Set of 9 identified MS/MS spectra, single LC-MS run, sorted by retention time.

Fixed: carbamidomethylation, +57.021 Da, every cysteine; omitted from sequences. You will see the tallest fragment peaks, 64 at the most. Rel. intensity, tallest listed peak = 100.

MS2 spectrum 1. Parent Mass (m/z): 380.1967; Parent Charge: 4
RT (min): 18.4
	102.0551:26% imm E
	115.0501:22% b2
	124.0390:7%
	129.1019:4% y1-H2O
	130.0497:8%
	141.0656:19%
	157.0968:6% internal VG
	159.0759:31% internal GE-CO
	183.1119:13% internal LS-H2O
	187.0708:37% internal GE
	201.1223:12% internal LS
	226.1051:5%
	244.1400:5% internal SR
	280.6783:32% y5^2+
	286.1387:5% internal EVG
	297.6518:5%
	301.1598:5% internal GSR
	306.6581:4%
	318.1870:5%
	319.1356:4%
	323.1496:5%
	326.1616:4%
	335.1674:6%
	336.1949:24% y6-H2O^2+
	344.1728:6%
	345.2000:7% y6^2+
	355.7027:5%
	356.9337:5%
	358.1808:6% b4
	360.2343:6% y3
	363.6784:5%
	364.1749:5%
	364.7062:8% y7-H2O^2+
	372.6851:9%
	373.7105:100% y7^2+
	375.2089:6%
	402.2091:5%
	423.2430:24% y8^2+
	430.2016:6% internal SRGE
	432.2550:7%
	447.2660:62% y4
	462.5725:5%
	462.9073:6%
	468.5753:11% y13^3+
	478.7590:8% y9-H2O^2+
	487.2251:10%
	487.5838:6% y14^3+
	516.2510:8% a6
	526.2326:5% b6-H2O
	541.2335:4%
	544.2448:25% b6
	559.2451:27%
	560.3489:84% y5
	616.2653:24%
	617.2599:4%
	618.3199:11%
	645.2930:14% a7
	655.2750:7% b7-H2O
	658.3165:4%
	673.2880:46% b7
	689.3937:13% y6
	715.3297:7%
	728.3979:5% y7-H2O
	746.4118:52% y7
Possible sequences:
1. GGSRGEEVGELSRGK [0.99]
PTMs: none
Intensity explained: 76%
Protein's organism: Homo sapiens
Observed mass: 1516.758 Da

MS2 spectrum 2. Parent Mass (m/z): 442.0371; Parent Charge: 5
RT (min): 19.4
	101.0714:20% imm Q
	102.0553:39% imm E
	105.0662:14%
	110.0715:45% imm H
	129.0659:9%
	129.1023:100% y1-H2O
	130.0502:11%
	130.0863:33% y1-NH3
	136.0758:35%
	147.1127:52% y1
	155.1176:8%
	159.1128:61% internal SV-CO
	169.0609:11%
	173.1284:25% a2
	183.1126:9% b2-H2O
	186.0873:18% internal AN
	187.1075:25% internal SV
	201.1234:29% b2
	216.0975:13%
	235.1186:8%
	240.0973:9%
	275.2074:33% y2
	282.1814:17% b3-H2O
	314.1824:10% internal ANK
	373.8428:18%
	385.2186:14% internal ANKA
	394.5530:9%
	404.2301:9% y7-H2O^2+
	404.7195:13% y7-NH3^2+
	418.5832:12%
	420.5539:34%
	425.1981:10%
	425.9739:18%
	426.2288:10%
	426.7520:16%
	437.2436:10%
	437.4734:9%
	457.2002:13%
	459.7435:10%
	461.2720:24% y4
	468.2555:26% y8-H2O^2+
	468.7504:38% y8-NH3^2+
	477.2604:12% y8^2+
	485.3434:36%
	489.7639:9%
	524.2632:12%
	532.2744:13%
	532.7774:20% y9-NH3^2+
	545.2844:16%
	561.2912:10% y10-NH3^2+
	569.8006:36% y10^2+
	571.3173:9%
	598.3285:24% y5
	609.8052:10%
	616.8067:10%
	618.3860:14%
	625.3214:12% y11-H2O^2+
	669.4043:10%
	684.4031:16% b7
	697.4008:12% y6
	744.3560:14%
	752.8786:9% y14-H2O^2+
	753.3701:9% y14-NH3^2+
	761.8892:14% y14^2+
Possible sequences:
1. LSVANKAPGTEGQQQVHGEKK [0.90]
PTMs: none
Intensity explained: 65%
Protein's organism: Homo sapiens
Observed mass: 2205.149 Da

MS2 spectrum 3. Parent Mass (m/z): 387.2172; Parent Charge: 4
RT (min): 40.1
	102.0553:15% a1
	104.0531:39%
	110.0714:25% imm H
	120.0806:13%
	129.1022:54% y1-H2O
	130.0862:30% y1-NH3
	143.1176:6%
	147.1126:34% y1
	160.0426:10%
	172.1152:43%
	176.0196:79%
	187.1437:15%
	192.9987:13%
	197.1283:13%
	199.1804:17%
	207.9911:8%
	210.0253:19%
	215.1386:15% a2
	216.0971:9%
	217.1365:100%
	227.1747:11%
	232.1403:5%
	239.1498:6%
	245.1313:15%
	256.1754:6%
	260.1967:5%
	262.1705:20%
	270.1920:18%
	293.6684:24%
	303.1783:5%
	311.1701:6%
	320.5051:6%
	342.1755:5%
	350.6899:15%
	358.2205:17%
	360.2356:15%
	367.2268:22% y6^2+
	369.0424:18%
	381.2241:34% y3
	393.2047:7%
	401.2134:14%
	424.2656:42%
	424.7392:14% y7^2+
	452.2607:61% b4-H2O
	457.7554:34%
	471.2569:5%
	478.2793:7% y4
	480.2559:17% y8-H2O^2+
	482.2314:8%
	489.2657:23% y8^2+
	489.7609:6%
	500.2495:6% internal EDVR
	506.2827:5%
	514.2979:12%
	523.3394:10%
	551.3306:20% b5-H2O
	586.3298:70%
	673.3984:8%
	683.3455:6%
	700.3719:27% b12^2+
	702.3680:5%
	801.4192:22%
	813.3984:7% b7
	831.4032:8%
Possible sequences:
1. ELRAVEDVRPPHK [0.99]
PTMs: none
Intensity explained: 33%
Protein's organism: Homo sapiens
Observed mass: 1544.840 Da

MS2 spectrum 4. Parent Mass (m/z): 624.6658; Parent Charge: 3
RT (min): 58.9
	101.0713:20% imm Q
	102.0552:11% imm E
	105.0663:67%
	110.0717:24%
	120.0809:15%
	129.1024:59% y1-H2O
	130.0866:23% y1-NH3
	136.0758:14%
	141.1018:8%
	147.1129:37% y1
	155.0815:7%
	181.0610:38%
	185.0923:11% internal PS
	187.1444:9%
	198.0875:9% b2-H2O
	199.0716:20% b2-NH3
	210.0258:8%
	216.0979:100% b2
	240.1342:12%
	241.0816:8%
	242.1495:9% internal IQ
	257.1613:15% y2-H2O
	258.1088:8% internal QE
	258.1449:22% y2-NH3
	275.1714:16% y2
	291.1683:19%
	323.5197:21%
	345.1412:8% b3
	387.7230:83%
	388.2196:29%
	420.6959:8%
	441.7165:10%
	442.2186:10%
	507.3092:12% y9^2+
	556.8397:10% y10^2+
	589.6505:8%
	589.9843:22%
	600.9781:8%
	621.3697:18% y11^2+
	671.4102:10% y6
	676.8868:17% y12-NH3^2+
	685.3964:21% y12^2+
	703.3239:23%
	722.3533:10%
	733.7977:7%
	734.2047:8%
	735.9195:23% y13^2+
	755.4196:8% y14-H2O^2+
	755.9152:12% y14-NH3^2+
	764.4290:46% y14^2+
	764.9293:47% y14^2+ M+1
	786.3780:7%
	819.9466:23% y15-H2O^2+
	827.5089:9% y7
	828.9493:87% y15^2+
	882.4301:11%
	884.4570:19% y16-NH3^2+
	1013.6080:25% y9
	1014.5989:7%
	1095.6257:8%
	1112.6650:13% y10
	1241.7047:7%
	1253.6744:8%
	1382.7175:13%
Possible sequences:
1. SQEGTQEVSVRPSVIQK [0.99]
PTMs: none
Intensity explained: 59%
Protein's organism: Homo sapiens
Observed mass: 1870.976 Da

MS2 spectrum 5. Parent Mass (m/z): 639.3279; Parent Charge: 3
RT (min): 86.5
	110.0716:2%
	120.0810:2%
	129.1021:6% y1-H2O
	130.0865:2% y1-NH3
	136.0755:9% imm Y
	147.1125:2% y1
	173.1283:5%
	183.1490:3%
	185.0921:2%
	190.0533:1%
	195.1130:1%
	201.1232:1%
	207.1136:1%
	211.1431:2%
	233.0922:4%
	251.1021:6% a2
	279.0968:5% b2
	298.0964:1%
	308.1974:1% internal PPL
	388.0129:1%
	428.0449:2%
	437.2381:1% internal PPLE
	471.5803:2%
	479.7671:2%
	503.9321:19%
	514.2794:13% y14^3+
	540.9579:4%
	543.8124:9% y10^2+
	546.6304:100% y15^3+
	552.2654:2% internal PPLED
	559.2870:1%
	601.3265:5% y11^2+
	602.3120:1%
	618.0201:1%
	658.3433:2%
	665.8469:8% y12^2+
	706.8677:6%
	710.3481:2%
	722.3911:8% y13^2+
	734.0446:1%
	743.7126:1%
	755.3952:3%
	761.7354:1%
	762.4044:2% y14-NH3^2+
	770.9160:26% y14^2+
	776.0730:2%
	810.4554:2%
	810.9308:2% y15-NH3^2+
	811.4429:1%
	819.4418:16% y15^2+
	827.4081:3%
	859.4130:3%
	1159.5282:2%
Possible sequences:
1. YDPPLEDGAMPSARLRK [0.90]
PTMs: none
Intensity explained: 72%
Protein's organism: Homo sapiens
Observed mass: 1914.962 Da

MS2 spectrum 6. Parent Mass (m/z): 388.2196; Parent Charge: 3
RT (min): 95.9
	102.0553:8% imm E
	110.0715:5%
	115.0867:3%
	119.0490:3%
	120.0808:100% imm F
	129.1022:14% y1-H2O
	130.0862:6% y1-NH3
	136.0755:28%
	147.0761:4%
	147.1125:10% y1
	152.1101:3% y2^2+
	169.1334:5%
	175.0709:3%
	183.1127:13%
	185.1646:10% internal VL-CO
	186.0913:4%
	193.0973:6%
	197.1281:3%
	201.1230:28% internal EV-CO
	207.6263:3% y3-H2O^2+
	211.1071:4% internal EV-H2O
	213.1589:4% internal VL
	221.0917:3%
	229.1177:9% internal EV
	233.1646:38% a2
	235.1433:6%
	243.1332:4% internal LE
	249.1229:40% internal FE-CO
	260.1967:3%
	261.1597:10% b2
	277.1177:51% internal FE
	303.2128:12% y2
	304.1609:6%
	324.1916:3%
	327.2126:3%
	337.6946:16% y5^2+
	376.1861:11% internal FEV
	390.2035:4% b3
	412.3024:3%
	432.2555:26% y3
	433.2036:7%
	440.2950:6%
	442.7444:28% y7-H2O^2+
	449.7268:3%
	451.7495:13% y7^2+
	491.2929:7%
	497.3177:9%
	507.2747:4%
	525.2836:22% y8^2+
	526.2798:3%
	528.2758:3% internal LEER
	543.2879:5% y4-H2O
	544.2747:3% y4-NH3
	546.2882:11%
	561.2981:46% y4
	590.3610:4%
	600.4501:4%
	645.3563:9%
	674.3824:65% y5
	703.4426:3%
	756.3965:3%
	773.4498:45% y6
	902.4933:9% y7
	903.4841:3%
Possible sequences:
1. LFEVLEERK [0.99]
PTMs: none
Intensity explained: 78%
Protein's organism: Homo sapiens
Observed mass: 1161.637 Da

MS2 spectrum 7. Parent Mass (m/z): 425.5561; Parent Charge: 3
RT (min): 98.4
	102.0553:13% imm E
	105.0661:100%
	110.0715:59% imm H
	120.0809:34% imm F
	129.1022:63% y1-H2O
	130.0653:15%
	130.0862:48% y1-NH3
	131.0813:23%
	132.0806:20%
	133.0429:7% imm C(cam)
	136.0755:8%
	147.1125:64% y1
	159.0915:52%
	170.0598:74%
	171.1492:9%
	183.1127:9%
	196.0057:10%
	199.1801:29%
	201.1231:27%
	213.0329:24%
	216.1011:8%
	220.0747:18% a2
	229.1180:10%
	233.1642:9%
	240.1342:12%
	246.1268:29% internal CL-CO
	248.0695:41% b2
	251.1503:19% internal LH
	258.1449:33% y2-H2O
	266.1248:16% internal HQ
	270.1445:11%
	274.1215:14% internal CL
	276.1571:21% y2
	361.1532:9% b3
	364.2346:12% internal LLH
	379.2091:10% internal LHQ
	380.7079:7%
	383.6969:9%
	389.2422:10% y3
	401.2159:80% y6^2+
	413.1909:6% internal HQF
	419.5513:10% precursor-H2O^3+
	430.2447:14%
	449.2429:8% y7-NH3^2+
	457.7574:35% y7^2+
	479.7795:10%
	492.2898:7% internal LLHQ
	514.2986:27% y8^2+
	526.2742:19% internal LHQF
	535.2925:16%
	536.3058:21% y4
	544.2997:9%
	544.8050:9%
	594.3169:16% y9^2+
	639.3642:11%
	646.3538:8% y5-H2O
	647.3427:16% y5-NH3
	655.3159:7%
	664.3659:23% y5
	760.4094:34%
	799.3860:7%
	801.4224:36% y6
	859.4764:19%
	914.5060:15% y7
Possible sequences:
1. SCLLHQFIEK [0.99]
PTMs: only the fixed ones
Intensity explained: 59%
Protein's organism: Homo sapiens
Observed mass: 1273.646 Da

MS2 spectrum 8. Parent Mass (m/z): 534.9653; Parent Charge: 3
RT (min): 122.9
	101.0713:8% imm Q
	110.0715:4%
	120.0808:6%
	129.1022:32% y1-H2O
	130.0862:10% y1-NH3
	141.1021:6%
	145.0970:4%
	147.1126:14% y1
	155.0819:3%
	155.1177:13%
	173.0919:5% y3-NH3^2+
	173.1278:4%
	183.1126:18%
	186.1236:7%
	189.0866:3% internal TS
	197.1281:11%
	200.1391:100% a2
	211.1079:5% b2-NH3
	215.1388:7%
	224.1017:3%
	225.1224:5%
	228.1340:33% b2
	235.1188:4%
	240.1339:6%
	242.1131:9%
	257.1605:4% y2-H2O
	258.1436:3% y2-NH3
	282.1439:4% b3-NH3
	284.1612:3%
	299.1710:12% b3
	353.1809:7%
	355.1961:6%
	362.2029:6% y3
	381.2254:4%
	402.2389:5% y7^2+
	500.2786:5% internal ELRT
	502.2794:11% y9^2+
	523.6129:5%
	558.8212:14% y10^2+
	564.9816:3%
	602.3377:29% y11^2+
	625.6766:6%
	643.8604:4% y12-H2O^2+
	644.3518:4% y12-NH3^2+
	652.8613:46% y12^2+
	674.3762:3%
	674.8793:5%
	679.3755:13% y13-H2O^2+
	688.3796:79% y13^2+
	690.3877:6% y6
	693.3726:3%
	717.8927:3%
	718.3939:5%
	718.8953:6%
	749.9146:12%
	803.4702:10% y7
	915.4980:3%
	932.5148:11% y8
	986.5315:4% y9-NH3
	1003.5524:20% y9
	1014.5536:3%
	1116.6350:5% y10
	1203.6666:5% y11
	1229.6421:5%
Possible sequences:
1. NLATSLAELRTASQK [0.99]
PTMs: none
Intensity explained: 73%
Protein's organism: Homo sapiens
Observed mass: 1601.874 Da

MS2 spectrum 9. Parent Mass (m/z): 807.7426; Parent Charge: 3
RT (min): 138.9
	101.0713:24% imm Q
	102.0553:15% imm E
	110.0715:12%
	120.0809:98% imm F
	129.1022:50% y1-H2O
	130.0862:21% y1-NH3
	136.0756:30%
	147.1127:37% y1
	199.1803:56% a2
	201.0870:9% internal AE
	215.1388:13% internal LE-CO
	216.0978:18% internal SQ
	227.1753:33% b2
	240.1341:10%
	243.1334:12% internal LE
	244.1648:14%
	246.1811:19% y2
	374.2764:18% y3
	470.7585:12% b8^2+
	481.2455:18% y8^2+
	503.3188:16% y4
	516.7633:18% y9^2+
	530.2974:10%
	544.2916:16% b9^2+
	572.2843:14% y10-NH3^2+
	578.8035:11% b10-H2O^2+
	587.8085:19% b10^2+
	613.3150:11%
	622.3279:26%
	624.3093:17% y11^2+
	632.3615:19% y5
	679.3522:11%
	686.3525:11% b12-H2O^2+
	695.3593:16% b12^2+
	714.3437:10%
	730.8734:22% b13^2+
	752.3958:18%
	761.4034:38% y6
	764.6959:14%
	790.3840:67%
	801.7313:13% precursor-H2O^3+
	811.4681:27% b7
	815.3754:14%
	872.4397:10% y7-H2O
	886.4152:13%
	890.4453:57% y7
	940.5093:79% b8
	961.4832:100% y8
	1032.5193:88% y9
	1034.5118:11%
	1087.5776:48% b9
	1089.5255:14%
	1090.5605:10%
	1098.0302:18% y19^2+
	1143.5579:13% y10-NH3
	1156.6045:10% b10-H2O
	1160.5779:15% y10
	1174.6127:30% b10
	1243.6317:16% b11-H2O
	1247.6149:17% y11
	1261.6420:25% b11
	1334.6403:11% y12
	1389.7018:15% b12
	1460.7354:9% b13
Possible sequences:
1. LLEDRLAEFSSQAAEEEEKVK [0.99]
PTMs: none
Intensity explained: 81%
Protein's organism: Homo sapiens
Observed mass: 2420.206 Da

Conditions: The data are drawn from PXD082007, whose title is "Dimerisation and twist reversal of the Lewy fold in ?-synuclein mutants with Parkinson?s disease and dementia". The biological material was derived from Homo sapiens. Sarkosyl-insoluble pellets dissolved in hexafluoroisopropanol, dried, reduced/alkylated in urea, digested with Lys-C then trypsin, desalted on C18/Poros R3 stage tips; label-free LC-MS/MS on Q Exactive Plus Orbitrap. Sample details: material: brain; extract: sarkosyl-insoluble fraction; clinical group: Parkinson's disease; method: label-free LC-MS/MS, Q Exactive Plus. Digestion protease: trypsin. These are HCD spectra.